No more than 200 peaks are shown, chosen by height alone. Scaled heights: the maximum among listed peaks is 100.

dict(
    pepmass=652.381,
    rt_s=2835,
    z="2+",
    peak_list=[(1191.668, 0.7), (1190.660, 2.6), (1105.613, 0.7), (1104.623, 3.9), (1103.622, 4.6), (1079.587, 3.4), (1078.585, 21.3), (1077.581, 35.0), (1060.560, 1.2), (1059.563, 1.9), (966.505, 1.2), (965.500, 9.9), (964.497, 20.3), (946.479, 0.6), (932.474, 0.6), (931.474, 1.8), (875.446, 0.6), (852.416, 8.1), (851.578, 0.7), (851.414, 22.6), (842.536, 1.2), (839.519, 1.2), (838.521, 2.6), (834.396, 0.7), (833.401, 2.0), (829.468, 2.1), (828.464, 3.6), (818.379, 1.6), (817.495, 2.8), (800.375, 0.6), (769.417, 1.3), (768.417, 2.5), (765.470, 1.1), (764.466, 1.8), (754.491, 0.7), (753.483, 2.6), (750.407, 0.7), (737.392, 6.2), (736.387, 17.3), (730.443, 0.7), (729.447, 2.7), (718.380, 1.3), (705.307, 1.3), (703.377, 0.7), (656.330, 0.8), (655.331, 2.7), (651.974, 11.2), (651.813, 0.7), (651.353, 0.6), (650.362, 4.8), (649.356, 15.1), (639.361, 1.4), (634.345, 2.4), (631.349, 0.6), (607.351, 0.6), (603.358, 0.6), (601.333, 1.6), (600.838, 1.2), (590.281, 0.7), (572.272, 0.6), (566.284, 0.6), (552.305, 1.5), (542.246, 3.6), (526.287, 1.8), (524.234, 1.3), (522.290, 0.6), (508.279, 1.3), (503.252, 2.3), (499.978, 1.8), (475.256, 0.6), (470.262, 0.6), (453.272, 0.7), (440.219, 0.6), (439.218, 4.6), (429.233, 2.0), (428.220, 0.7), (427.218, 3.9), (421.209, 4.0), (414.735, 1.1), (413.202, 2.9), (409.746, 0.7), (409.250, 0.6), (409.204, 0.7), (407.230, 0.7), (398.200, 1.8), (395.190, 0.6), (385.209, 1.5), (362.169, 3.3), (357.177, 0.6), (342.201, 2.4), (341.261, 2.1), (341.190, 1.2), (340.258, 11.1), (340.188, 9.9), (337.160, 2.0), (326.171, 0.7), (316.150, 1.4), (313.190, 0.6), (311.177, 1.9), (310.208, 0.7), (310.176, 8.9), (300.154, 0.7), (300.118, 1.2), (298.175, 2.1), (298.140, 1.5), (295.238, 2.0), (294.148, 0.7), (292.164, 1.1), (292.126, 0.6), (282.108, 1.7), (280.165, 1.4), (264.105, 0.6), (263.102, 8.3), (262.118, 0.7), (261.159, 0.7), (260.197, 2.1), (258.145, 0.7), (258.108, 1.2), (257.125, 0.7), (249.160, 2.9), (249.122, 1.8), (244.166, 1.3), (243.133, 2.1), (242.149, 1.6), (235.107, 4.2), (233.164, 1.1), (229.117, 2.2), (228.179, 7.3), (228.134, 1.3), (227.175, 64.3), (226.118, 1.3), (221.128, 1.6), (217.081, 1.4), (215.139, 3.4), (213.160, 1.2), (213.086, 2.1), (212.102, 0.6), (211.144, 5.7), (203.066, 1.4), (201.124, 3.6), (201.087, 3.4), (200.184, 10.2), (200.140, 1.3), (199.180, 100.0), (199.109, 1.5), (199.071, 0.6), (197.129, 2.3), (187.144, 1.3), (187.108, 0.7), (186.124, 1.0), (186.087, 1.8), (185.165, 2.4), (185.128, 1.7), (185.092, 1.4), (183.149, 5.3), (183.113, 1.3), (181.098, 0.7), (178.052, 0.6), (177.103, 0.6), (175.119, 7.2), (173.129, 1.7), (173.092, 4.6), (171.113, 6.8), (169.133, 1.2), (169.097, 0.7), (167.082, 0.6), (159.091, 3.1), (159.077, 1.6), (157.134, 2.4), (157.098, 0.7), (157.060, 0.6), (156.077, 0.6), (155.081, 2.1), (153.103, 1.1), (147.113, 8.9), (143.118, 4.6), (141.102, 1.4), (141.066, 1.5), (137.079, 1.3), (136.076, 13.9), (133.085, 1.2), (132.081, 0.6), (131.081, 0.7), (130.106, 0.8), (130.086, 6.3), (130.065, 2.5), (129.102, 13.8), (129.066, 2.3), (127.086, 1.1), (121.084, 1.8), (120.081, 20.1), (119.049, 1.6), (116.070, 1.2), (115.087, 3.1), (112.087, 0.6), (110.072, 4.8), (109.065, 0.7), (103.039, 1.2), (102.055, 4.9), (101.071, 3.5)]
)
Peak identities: 147.11 y1+ +K, 310.18 y2+ +Y, 439.22 y3+ +E, 552.31 y4+ +L, 649.36 y5+ +P, 736.39 y6+ +S, 851.41 y7+ +D, 964.50 y8+ +L, 1077.58 y9+ +L, 1190.66 y10+ +I, 227.18 b2+ +II, 340.26 b3+ +L, 129.10 y1-H2O+, 130.09 y1-NH3+, 292.16 y2-H2O+, 421.21 y3-H2O+, 631.35 y5-H2O+, 718.38 y6-H2O+, 833.40 y7-H2O+, 946.48 y8-H2O+, 1059.56 y9-H2O+, 199.18 a2+, 157.10 int(SP-CO), 167.08 int(SP-H2O), 183.15 int(PL-CO), 185.09 int(SP), 201.12 int(LD-CO), 203.07 int(DS), 211.14 int(PL), 215.14 int(LE-CO), 229.12 int(LD), 243.13 int(LE), 280.17 int(SPL-H2O), 282.11 int(DSP-H2O), 298.14 int(LDS-H2O), 298.18 int(SPL), 300.12 int(DSP), 316.15 int(LDS), 340.19 int(PLE), 342.20 int(LLD), 413.20 int(LDSP), 427.22 int(SPLE), 429.23 int(LLDS), 503.25 int(PLEY), 102.06 immonium E, 136.08 immonium Y, 130.11 y1-H2O+ 13C, 137.08 immonium Y 13C, 200.18 a2+ 13C, 228.18 b2+ 13C, 311.18 y2+ 13C, 341.19 int(PLE) 13C, 341.26 b3+ 13C, 428.22 int(SPLE) 13C, 440.22 y3+ 13C, 650.36 y5+ 13C, 737.39 y6+ 13C, 852.42 y7+ 13C, 965.50 y8+ 13C, 966.51 y8+ 13C2, 1060.56 y9-H2O+ 13C, 1078.59 y9+ 13C, 1079.59 y9+ 13C2, 1191.67 y10+ 13C
Assignment: IILLDSPLEYK
Probability: 0.99
Formula: C62H102N12O18
Explained intensity: 67%
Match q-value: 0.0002
Residues the ladder does not order: none

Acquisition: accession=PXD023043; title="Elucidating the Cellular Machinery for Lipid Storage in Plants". Source species: Nicotiana benthamiana. Experimental condition: material: leaf GFP affinity capture eluate; extract: GFP-Trap pull-down, in-gel trypsin digest. Proteins were proteolysed with trypsin. Acquired on Q Exactive.